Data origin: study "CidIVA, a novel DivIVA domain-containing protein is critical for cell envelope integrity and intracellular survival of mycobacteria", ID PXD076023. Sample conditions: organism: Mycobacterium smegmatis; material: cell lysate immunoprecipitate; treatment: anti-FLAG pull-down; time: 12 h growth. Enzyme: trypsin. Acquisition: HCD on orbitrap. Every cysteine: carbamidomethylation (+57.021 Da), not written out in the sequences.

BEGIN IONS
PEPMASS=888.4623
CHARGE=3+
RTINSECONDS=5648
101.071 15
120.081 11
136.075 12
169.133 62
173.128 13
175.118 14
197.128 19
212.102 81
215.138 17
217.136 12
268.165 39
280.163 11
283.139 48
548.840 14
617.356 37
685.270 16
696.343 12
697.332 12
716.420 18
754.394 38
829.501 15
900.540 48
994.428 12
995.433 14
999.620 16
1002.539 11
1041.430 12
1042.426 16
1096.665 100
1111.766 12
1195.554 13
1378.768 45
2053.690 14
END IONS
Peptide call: MLPETNQDEVQPNAPVALVTVEIR
Probability correct: 0.90
Runners-up: none
Molecular formula: C115H191N31O39S
Monoisotopic mass: 2662.3636 Da
Error: +0.5 ppm
Intensity explained: 54%
Bonds covered: 8 of 23
Observed mass: 2662.365 Da
Fragment matches: 101.07 immonium Q, 175.12 y1, 217.14 a2, 268.17 internal APV, 283.14 internal PNA, 548.84 y10^2, 617.36 y5, 685.27 internal PETNQD, 716.42 y6, 829.50 y7, 900.54 y8, 999.62 y9, 1041.43 b9-17, 1096.67 y10, 1378.77 y13